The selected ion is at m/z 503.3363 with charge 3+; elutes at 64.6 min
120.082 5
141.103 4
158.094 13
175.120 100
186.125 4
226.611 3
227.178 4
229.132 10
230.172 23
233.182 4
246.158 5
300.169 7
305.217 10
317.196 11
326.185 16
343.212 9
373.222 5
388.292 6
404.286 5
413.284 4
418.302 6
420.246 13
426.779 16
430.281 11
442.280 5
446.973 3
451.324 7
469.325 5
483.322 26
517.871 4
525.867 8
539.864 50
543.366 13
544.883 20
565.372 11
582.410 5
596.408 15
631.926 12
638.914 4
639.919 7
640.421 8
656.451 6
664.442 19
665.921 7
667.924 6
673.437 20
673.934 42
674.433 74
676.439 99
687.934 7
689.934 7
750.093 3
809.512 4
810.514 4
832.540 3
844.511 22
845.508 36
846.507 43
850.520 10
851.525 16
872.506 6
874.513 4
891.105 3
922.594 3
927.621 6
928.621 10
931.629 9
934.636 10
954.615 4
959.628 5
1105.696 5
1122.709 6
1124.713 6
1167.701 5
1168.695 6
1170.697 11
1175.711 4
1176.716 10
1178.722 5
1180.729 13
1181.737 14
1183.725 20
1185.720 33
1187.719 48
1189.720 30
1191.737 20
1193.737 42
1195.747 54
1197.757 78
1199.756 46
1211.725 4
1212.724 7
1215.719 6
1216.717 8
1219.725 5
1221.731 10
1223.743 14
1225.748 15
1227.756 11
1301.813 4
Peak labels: 175.120 = y1, 246.158 = y2, 317.196 = y3, 430.281 = y4, 543.366 = y5, 656.451 = y6, 544.883 = y7(2+), 420.246 = b1, 426.779 = b2(2+), 483.322 = b3(2+), 539.864 = b4(2+), 596.408 = b5(2+), 631.926 = b6(2+), 158.094 = y1-NH3, 229.132 = y2-NH3, 300.169 = y3-NH3, 305.217 = tag ion
Candidate: [TMTpro]-DK[TMTpro]LLIAAR
Est. probability: 99%
PTMs: a TMTpro tag on the N-terminus and a TMTpro tag on K2
Formula: C56[13C]14H124N14[15N]4O17
Calculated mass: 1506.9743 Da
Error: +8.5 ppm
Explained intensity: 22%
Backbone bonds with an ion: 7 of 7
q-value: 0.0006
Taxon: Mus musculus
Residues whose order the peaks leave open: none

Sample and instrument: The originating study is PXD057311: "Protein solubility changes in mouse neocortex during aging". Sample species: Mus musculus. Proteins were subjected to digestion with trypsin. Fragmentation: HCD; instrument: Orbitrap Exploris 480.